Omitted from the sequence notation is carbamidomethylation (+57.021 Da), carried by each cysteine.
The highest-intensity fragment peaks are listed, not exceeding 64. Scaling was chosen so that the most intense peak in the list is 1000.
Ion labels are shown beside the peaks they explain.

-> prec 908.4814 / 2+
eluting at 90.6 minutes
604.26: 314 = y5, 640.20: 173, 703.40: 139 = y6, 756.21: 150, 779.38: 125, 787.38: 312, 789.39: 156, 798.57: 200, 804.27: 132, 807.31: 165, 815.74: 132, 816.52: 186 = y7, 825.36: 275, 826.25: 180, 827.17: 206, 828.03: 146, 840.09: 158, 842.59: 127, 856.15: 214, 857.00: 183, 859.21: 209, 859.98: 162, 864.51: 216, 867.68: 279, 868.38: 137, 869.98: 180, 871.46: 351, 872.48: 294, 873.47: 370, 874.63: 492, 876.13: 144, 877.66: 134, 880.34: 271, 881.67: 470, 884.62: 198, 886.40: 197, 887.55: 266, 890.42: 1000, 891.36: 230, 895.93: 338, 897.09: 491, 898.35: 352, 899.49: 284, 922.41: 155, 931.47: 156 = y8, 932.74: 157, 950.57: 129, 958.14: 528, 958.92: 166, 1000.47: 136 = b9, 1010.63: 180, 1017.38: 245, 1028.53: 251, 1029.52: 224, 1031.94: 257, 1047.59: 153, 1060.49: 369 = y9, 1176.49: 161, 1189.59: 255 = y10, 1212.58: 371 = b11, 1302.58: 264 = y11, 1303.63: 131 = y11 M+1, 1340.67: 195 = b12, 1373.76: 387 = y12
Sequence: ESLIALEEDLVQLTDK (99%)
PTMs: none; Elemental formula: C79H134N18O30; Theoretical neutral mass: 1814.9513 Da; Explained intensity: 19%; Cleavages seen: 9 of 15; Order not fixed by the main ion series: E1-I4, L13-K16

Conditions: Enzymatic digestion was performed using trypsin. The technique used to fragment the peptides was CID. Fragment m/z values are accurate only to about 0.5.